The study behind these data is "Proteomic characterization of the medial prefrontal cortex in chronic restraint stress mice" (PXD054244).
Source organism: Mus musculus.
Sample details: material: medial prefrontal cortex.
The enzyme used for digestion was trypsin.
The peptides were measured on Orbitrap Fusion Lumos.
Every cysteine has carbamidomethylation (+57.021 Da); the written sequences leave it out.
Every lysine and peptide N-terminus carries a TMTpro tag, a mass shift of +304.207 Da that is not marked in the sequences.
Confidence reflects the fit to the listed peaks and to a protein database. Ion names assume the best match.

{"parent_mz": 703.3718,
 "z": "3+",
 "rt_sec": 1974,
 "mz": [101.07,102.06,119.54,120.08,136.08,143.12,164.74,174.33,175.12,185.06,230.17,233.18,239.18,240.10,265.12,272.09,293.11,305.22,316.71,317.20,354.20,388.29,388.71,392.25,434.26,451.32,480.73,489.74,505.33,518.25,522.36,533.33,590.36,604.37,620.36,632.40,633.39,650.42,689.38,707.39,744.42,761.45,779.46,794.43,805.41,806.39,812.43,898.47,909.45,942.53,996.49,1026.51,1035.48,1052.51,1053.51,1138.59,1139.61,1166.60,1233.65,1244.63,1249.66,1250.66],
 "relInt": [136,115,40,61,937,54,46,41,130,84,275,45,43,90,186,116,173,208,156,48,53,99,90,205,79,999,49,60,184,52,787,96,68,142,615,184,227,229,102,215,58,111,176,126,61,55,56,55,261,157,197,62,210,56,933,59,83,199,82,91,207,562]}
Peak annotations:
mz,ion
451.32,y1
522.36,y2
650.42,y3
779.46,y4
942.53,y5
392.25,b1
505.33,b2
620.36,b3
707.39,b4
794.43,b5
909.45,b6
996.49,b7
1053.51,b8
1166.60,b9
633.39,y3-NH3
317.20,y3-NH3 2+
761.45,y4-H2O
689.38,b4-H2O
1035.48,b8-H2O
265.12,internal YE-CO
293.11,internal YE
101.07,Q immonium
102.06,E immonium
136.08,Y immonium
305.22,intact tag
Potential peptides:
  SIDSSDSGIYEQAK	almost certain
Mods: only the fixed ones; Theoretical neutral mass: 2107.0930 Da; Mass error: +0.3 ppm; Share of listed intensity explained: 68%; Bond coverage: 13 of 13; Source protein: T-box brain protein 1 (Tbr1, Q64336); Protein positions: 622-635; Taxon: Mus musculus; Precursor neutral mass: 2107.094 Da; Order not shown by the fragments: none